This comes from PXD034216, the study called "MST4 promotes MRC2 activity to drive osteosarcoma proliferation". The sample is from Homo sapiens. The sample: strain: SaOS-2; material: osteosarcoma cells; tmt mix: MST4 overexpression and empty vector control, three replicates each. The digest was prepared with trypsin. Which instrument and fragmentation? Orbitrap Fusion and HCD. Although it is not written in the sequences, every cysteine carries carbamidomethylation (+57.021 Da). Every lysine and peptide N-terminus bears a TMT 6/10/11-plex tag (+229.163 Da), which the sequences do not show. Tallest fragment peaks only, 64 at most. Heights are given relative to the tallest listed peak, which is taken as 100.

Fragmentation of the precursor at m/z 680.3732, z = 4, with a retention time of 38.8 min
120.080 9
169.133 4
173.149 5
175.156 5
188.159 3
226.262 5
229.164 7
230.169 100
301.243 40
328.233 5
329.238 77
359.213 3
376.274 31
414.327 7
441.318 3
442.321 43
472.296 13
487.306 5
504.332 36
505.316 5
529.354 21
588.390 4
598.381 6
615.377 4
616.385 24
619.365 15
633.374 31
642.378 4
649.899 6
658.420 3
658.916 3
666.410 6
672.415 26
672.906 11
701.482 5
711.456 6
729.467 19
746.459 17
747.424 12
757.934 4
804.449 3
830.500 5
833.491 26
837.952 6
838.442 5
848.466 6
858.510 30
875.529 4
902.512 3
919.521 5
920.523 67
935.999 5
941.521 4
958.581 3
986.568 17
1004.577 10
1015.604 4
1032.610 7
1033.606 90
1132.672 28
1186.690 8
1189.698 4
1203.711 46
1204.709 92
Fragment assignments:
- y1, 376.274
- y2, 505.316
- y3, 642.378
- y6, 941.521
- y7++, 649.899
- y9++, 757.934
- y10++, 837.952
- y12++, 935.999
- b1, 359.213
- b2, 472.296
- b3, 619.365
- b4, 747.424
- b5, 848.466
- y2-H2O, 487.306
- F immonium, 120.080
- tag ion, 230.169
Possible identities:
- ELFQTPVCTDKPTTHEK (confidence 90%)
Modified residues: only the fixed ones
Chemical formula: C112[13C]12H199N26[15N]3O36S
Calculated monoisotopic mass: 2717.4667 Da
Cleavages seen: 12 of 16
Protein match: Proliferation marker protein Ki-67 (MKI67, P46013)
Protein's organism: Homo sapiens
Order not shown by the fragments: P6-V7, T9-D10, P12-T14